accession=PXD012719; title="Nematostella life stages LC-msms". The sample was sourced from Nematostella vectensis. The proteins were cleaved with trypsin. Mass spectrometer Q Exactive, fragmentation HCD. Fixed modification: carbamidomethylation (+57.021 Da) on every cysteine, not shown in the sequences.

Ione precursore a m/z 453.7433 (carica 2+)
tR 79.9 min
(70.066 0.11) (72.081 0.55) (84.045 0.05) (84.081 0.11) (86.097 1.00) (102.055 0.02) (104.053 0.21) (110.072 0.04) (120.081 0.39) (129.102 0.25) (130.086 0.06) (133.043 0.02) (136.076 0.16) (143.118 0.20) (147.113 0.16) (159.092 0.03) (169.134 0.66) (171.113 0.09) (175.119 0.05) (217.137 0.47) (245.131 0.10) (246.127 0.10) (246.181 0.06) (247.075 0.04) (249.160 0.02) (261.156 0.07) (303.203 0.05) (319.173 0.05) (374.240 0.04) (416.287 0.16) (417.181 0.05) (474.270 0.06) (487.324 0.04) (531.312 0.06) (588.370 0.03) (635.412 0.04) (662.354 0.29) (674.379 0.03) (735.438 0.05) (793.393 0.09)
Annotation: y1 +K = 147.113; y2 +V = 246.181; y3 +G = 303.203; y4 +L = 416.287; y5 +D = 531.312; y6 +M = 662.354; y7 +M = 793.393; b2 +LM = 245.131; y1-H2O = 129.102; y1-NH3 = 130.086; a2 = 217.137; int LG-CO = 143.118; int LG = 171.113; int MD = 247.075; int MDLG = 417.181; immonium V = 72.081; immonium K-NH3 = 84.081; immonium L/I = 86.097; immonium M = 104.053
Plausible peptides:
1. LMMDLGVK, very high, 99%
Chemical formula: C39H71N9O11S2; Error: +0.7 ppm; Explained intensity: 66%; From protein: Dihydropyrimidine dehydrogenase [NADP(+)] (NEMVEDRAFT_v1g190441, A7SJG5); Residues: 246-253; Organism: Nematostella vectensis; Measured neutral mass: 905.472 Da